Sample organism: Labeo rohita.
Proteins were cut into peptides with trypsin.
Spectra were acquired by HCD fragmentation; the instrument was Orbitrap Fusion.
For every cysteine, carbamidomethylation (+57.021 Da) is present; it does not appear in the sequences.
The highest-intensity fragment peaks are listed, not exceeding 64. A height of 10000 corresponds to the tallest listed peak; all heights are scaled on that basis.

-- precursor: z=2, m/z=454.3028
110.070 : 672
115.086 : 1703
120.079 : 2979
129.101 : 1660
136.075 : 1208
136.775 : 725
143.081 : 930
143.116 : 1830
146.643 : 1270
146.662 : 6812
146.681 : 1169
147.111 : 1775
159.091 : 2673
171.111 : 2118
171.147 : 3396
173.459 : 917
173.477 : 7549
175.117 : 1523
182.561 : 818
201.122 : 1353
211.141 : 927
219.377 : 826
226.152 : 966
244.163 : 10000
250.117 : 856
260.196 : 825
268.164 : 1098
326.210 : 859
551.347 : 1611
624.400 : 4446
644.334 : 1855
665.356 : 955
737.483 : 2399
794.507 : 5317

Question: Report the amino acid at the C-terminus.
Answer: Lysine (K)

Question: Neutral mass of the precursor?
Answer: The m/z less the proton mass (1.00728), all multiplied by 2, is 906.591 Da.

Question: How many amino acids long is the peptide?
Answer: The peptide has 9 residues.

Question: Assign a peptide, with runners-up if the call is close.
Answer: LGLGIPLPK
Reliability: 99%

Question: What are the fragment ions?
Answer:
- 129.101: y1-H2O
- 143.116: a2
- 147.111: y1
- 171.111: b2
- 226.152: y2-H2O
- 244.163: y2
- 268.164: int(GIP)
- 551.347: b6
- 624.400: y6
- 737.483: y7
- 794.507: y8